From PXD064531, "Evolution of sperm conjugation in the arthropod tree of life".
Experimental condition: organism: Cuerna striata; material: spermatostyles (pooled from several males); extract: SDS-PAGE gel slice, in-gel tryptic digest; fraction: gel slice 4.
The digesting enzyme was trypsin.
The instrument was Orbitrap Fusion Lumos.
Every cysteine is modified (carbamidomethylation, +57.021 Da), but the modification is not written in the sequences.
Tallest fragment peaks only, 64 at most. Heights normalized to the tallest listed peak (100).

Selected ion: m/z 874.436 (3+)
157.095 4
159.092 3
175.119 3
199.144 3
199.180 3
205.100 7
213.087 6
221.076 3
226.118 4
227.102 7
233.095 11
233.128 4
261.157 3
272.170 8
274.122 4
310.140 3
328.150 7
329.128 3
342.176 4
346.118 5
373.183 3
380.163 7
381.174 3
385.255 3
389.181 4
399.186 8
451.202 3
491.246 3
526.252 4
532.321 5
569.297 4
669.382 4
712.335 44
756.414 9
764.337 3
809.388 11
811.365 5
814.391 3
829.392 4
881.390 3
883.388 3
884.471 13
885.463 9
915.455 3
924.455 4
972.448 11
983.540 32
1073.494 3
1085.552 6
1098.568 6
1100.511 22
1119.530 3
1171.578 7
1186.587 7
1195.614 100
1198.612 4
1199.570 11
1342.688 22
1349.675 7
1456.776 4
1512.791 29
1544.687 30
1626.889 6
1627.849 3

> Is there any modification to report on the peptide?
Yes, oxidation on M5.

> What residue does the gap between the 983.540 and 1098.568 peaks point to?
It works out to 115.028, which fits aspartate (D) (residue mass 115.027).

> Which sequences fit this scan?
TMFAM[+15.9949]PETAIGLFPDVGASHFLPR - 0.99

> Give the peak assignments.
175.119: y1
272.170: y2
385.255: y3
532.321: y4
669.382: y5
756.414: y6
884.471: y8
983.540: y9
1098.568: y10
1195.614: y11
1342.688: y12
1512.791: y14
233.095: b2
380.163: b3
451.202: b4
1186.587: y22-NH3++
205.100: a2
157.095: int VG
213.087: int PD
227.102: int PE
261.157: int LF
310.140: int PET-H2O
328.150: int PET
399.186: int PETA
Likely co-fragmented peptide: RPSANADPYQVCNAIVCSVCLLD (3+), giving b7 712.335, b8 809.388, b9 972.448, b10 1100.511, b11 1199.570, b14 1544.687